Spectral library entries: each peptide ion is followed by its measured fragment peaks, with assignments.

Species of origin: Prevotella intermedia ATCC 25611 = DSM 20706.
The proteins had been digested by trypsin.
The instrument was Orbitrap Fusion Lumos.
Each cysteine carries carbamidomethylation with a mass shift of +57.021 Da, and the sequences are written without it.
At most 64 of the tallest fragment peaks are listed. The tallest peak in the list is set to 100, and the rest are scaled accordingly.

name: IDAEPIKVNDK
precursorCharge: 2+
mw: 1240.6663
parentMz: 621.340
peaks:
  - productMz: 813.4826
    rel: 100
    ann: "y7"
  - productMz: 229.1182
    rel: 55
    ann: "b2"
  - productMz: 300.1555
    rel: 43
    ann: "b3"
  - productMz: 407.2452
    rel: 31
    ann: "y7(2+)"
  - productMz: 86.0962
    rel: 20
    ann: "imm(L/I)"
  - productMz: 565.2999
    rel: 20
    ann: "y10(2+) 13C"
  - productMz: 603.3459
    rel: 20
    ann: "y5"
  - productMz: 129.1021
    rel: 18
    ann: "y1-H2O"
  - productMz: 564.7983
    rel: 18
    ann: "y10(2+)"
  - productMz: 201.1233
    rel: 17
    ann: "a2"
  - productMz: 201.0869
    rel: 17
    ann: "int. AE"
  - productMz: 475.2511
    rel: 16
    ann: "y4"
  - productMz: 1013.5609
    rel: 15
    ann: "y9"
  - productMz: 1128.5880
    rel: 15
    ann: "y10"
  - productMz: 507.2849
    rel: 14
    ann: "y9(2+)"
  - productMz: 147.1127
    rel: 12
    ann: "y1"
  - productMz: 376.1829
    rel: 12
    ann: "y3"
  - productMz: 429.1982
    rel: 11
    ann: "b4"
  - productMz: 316.1141
    rel: 11
    ann: "int. DAE"
  - productMz: 667.3771
    rel: 11
    ann: "int. PIKVND"
  - productMz: 187.0712
    rel: 10
    ann: "int. DA"
  - productMz: 339.2393
    rel: 10
    ann: "int. PIK"
  - productMz: 401.2031
    rel: 10
    ann: "a4"
  - productMz: 942.5248
    rel: 9
    ann: "y8"
  - productMz: 462.7614
    rel: 9
    ann: "y8-H2O(2+)"
  - productMz: 438.3078
    rel: 8
    ann: "int. PIKV"
  - productMz: 796.4644
    rel: 8
  - productMz: 183.1490
    rel: 7
    ann: "int. PI-CO"
  - productMz: 795.4714
    rel: 7
    ann: "y7-H2O"
  - productMz: 716.4297
    rel: 6
    ann: "y6"
  - productMz: 211.1442
    rel: 6
    ann: "int. PI"
  - productMz: 1057.4821
    rel: 5
  - productMz: 183.1127
    rel: 5
  - productMz: 262.1397
    rel: 5
    ann: "y2"
  - productMz: 173.0919
    rel: 5
    ann: "int. AE-CO"
  - productMz: 130.0860
    rel: 5
    ann: "y1-NH3"
  - productMz: 924.5128
    rel: 4
    ann: "y8-H2O"
  - productMz: 383.1931
    rel: 4
  - productMz: 685.3863
    rel: 4
  - productMz: 159.0763
    rel: 4
    ann: "int. DA-CO"
  - productMz: 186.1236
    rel: 4
  - productMz: 457.2411
    rel: 4
    ann: "y4-H2O"
  - productMz: 612.8343
    rel: 4
  - productMz: 638.3880
    rel: 3
  - productMz: 1095.5647
    rel: 3
    ann: "b10"
  - productMz: 552.3510
    rel: 3
    ann: "int. PIKVN"
  - productMz: 863.2950
    rel: 3
  - productMz: 369.2494
    rel: 3
  - productMz: 976.3755
    rel: 3
  - productMz: 1111.5735
    rel: 3
  - productMz: 585.3360
    rel: 3
    ann: "y5-H2O"
  - productMz: 169.0970
    rel: 3
  - productMz: 272.1606
    rel: 2
    ann: "a3"
  - productMz: 586.3216
    rel: 2
    ann: "y5-NH3"
  - productMz: 866.4964
    rel: 2
    ann: "b8"
  - productMz: 359.1558
    rel: 2
    ann: "y3-NH3"
  - productMz: 612.3356
    rel: 2
    ann: "precursor-H2O(2+)"
  - productMz: 398.2398
    rel: 2
    ann: "y7-H2O(2+)"
  - productMz: 983.4985
    rel: 2
  - productMz: 781.3737
    rel: 2
  - productMz: 910.4159
    rel: 2
  - productMz: 1110.5762
    rel: 2
    ann: "y10-H2O"
  - productMz: 753.4155
    rel: 2
  - productMz: 298.1393
    rel: 2
    ann: "int. AEP"
How sure: very strong